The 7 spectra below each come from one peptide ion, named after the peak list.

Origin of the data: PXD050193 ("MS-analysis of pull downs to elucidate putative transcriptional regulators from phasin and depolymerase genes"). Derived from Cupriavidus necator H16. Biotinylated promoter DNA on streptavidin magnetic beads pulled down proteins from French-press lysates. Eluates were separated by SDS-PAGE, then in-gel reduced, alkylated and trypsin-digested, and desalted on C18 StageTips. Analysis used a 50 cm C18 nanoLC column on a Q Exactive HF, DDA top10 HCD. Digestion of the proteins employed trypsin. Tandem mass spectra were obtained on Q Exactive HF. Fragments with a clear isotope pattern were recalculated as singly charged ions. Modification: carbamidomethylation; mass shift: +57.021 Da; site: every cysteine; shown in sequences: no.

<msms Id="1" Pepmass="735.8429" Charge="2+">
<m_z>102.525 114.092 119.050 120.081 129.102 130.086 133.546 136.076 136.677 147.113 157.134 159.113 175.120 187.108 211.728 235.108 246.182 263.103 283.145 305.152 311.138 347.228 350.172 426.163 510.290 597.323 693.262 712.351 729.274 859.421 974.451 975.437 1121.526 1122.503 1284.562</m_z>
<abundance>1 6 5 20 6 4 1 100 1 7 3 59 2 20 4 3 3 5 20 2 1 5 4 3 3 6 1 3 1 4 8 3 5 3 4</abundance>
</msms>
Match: SVYFDFDSYTVK
Certainty: secure, 99%
Close rivals: none close
Fragment matches:
136.076  Y immonium
159.113  a2
187.108  b2
120.081  F immonium
283.145  int YF-CO
974.451  y8
147.113  y1
129.102  y1-H2O
597.323  y5
1121.526  y9
347.228  y3
263.103  int FD
1284.562  y10
859.421  y7
130.086  y1-NH3
350.172  b3
235.108  int FD-CO
426.163  int YFD
246.182  y2
712.351  y6
510.290  y4
311.138  int YF

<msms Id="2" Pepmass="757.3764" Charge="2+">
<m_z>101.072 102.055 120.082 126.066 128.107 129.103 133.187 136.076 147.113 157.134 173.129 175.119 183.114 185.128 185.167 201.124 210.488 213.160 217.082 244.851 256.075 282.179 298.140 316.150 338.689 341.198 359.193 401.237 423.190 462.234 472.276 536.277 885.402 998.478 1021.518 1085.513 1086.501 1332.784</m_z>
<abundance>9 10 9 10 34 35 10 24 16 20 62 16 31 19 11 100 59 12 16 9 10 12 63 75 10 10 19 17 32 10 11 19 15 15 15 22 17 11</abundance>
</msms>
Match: VTDISIDYAIM[Oxidation]EK
Certainty: secure, 99%
Close rivals: none close
Fragment matches:
201.124  b2
316.150  b3
298.140  b3-H2O
173.129  a2
129.103  y1-H2O
423.190  y3
183.114  b2-H2O
136.076  Y immonium
1085.513  y9
157.134  int AI-CO
536.277  y4
359.193  y3-CH4SO
185.128  int AI
217.082  int TD
147.113  y1
885.402  y7
998.478  y8
1021.518  y9-CH4SO
472.276  y4-CH4SO
102.055  E immonium

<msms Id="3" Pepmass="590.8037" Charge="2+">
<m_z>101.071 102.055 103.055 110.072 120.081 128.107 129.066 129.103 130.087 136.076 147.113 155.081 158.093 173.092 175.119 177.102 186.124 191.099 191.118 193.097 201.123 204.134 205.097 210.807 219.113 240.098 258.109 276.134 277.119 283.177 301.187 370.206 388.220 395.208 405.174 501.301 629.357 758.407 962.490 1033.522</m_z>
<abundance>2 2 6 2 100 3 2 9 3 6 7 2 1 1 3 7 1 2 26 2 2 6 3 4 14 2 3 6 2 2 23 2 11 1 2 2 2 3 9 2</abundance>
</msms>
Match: FAGFEQLSPGK
Certainty: secure, 99%
Close rivals: none close
Fragment matches:
120.081  F immonium
191.118  a2
301.187  y3
219.113  b2
388.220  y4
962.490  y9
129.103  y1-H2O
177.102  int GF-CO
147.113  y1
276.134  b3
204.134  y2
205.097  int GF
258.109  int EQ
758.407  y7
130.087  y1-NH3
1033.522  y10
283.177  y3-H2O
405.174  int FEQ
101.071  Q immonium
102.055  E immonium
277.119  int FE
129.066  int AG
155.081  int PG
201.123  int LS
501.301  y5
629.357  y6
370.206  y4-H2O
240.098  int EQ-H2O
186.124  y2-H2O

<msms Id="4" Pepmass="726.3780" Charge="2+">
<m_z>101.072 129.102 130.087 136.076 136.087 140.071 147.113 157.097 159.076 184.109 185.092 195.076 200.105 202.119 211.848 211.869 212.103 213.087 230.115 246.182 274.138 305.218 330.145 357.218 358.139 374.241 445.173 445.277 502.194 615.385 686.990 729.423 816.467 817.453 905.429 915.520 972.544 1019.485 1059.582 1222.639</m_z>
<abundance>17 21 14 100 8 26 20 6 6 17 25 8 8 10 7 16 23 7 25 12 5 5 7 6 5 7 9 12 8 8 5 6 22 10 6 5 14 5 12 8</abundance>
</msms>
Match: QTYSGVSNGLAQVK
Certainty: secure, 99%
Close rivals: none close
Fragment matches:
136.076  Y immonium
230.115  b2
212.103  b2-H2O
816.467  y8
129.102  y1-H2O
147.113  y1
101.072  a1
130.087  y1-NH3
972.544  y10
445.277  y4
246.182  y2
1059.582  y11
202.119  a2
200.105  int AQ
1222.639  y12
615.385  y6
213.087  b2-NH3
374.241  y3
157.097  int GV
357.218  y3-NH3
729.423  y7
915.520  y9

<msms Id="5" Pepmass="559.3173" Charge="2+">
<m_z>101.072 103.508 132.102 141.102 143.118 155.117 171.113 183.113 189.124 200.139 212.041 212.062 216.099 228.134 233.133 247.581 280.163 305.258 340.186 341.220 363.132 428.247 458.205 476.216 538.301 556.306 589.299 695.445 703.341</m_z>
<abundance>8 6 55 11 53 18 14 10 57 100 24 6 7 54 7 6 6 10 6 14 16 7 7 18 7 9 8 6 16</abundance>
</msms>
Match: NIISQM[Oxidation]ILGL
Certainty: secure, 99%
Close rivals: none close
Fragment matches:
200.139  a2
189.124  y2
132.102  y1
228.134  b2
476.216  int ISQM[Oxidation]
703.341  b6
363.132  int SQM[Oxidation]
341.220  b3
171.113  y2-H2O
556.306  b5
101.072  Q immonium
216.099  int SQ
428.247  b4
538.301  b5-H2O

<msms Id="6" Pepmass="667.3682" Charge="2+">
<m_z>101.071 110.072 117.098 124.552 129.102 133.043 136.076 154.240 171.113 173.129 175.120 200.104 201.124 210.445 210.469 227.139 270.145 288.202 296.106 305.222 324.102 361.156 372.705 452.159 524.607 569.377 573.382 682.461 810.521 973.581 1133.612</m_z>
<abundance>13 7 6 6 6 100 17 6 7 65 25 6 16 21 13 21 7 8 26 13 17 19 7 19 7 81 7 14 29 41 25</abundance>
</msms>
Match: SLCYQIPALLR
Certainty: secure, 99%
Close rivals: none close
Fragment matches:
133.043  C(cam) immonium
569.377  y5
173.129  a2
973.581  y8
810.521  y7
296.106  int CY-CO
1133.612  y9
175.120  y1
452.159  int CYQ
361.156  b3
136.076  Y immonium
324.102  int CY
201.124  b2
682.461  y6
101.071  Q immonium
288.202  y2

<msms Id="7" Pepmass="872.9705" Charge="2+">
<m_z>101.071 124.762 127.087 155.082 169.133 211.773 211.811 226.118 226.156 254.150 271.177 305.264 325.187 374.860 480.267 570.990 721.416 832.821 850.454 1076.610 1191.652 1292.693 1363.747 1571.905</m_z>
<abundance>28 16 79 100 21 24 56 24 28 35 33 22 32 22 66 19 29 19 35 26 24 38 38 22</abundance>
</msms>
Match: GPVQATDLLELQPHAR
Certainty: secure, 99%
Close rivals: none close
Fragment matches:
155.082  b2
127.087  a2
480.267  y4
1292.693  y11
1363.747  y12
254.150  b3
850.454  y7
325.187  int PVQ
721.416  y6
101.071  Q immonium
226.156  a3
1076.610  y9
226.118  int QP
1191.652  y10